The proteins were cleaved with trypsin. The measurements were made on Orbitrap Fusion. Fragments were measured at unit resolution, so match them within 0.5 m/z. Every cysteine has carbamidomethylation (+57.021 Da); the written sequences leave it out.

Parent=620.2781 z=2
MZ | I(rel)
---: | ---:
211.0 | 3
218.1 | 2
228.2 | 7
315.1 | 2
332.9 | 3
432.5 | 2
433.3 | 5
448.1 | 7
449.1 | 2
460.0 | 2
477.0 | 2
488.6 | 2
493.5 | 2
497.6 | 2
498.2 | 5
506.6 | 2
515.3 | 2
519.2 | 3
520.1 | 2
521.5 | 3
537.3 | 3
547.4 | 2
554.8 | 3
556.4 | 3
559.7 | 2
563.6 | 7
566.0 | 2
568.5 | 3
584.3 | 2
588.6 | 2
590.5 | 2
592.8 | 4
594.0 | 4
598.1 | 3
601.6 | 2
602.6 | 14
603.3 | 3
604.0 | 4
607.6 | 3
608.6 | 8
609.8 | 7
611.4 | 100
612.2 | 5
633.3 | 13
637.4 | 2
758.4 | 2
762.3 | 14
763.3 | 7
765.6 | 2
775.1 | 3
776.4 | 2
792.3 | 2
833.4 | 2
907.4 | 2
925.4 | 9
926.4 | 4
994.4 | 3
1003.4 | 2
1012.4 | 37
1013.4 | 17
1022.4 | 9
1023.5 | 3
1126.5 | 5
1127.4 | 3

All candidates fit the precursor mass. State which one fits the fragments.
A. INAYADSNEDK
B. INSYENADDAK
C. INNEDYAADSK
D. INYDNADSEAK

INSYENADDAK, candidate B. Matched b and y ions: 5 for A, 17 for B, 5 for C and 7 for D.

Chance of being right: 0.99
Matched peaks: y_2 +AK 218.1 | y_4 +DD 448.1 | y_5 +A 519.2 | y_6 +N 633.3 | y_7 +E 762.3 | y_8 +Y 925.4 | y_9 +S 1012.4 | y_10 +N 1126.5 | b_2 +IN 228.2 | b_7 792.3 | b_9 +DD 1022.4 | b_2-NH3 211.0 | precursor-H2O 2+ 611.4 | y_4 isotope 449.1 | y_7 isotope 763.3 | y_8 isotope 926.4 | y_9 isotope 1013.4 | b_9 isotope 1023.5 | y_10 isotope 1127.4